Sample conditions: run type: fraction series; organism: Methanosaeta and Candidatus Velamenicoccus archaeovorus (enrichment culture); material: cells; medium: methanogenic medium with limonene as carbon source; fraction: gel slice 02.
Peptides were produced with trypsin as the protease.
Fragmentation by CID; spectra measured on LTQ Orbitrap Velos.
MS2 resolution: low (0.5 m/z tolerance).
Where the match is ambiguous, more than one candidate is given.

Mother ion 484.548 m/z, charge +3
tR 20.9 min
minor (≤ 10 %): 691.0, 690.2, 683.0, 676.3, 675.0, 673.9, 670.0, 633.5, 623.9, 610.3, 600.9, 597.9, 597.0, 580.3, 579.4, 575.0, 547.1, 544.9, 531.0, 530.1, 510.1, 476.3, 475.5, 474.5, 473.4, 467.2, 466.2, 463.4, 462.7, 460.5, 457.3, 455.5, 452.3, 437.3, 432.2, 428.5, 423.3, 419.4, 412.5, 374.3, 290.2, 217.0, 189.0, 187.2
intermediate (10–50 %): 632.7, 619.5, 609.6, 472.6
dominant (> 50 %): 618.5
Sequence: SEFNHGGGSFQER
Est. probability: 99%
Modified residues: none
Bond coverage: 5 of 12
Measured neutral mass: 1450.622 Da
Peak labels:
ion	m/z
y3	432.2
y4	579.4
y10²⁺	544.9
y11²⁺	618.5
y12²⁺	683.0
b2	217.0
b9²⁺	437.3
y11-H2O²⁺	609.6
a2	189.0
y4 M+1	580.3